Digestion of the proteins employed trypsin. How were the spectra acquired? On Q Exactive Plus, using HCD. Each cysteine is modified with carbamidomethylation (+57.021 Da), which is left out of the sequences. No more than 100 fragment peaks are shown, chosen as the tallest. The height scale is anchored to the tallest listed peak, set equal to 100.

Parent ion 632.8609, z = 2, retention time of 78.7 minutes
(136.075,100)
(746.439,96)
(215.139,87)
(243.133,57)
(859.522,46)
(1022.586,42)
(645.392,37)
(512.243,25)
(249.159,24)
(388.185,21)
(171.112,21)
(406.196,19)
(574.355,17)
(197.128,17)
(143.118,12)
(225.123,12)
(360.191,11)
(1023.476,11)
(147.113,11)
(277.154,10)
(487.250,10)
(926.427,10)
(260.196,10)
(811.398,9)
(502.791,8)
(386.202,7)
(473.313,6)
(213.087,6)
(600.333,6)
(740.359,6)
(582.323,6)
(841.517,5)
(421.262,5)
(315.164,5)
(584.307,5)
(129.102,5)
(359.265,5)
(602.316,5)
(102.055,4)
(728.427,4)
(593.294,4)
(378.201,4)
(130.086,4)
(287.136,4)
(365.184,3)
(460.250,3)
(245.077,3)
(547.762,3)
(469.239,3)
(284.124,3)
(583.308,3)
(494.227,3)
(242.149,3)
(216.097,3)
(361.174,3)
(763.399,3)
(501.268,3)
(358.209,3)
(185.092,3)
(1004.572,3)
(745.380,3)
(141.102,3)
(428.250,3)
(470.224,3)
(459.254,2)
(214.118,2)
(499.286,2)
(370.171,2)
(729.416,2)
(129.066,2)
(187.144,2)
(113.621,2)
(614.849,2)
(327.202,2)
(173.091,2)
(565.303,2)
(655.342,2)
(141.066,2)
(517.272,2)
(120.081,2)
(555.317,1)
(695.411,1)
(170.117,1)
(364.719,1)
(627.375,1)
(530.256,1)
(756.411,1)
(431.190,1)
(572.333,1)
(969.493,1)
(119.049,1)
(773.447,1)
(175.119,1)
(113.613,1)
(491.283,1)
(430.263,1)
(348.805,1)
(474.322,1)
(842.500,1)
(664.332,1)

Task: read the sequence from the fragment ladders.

Precursor at m/z 632.8609 and 2+, hence neutral mass 1263.707 Da.

y series read C-terminus first; origin at water plus a proton (19.018):
y1 147.113: +128.095 = K
y2 260.196: +113.083 = L/I
y3 359.265: +99.069 = V
y5 574.355: +215.090 = a gap, perhaps N + T, or Q + S
y6 645.392: +71.037 = A
y7 746.439: +101.047 = T
y8 859.522: +113.083 = L/I
y9 1022.586: +163.064 = Y
MH+ minus the last y ion: 242.13 = a gap, perhaps E + L/I, or K + N

From a start of one proton (1.007), the b ions read from the N-terminal end:
b2 243.133: +242.126 = a gap, perhaps E + L/I, or K + N
b3 406.196: +163.063 = Y

Putting the steps together: <gap 242.126>YLTA<gap 215.090>VLK. This is not a full sequence. Mass does not tell L from I, so L stands for either.

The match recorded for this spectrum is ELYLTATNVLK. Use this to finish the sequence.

EL weighs 242.127, for the gap of 242.126.
TN weighs 215.091, for the gap of 215.090.
The whole peptide comes to 1263.707 Da, against 1263.707 measured.

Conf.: 99%
Fragment assignments:
a1+	102.055
y1-H2O+	129.102
y1-NH3+	130.086
Y immonium	136.075
y1+	147.113
int(TA)	173.091
int(NV)	214.118
a2+	215.139
int(TN)	216.097
b2-H2O+	225.123
b2+	243.133
int(LY-CO)	249.159
y2+	260.196
int(LY)	277.154
int(ATN)	287.136
int(TNV)	315.164
int(NVL)	327.202
y3+	359.265
y7-H2O++	364.719
a3+	378.201
int(ATNV)	386.202
b3-H2O+	388.185
b3+	406.196
y8-H2O++	421.262
int(TNVL)	428.250
y8++	430.263
int(LYLT)	491.283
b4-H2O+	501.268
y9-H2O++	502.791
y5+	574.355
b5-H2O+	602.316
y6-H2O+	627.375
y6+	645.392
y7-H2O+	728.427
y7-NH3+	729.416
y7+	746.439
y8-H2O+	841.517
y8-NH3+	842.500
y8+	859.522
y9-H2O+	1004.572
y9+	1022.586
Likely co-fragmented peptide: GLAPDAFVESMK (2+, m/z 632.81): b2+ 171.112, b3+ 242.149, y3+ 365.184, y4+ 494.227, y5+ 593.294, y6+ 740.359, y7+ 811.398, y8+ 926.427, y9+ 1023.476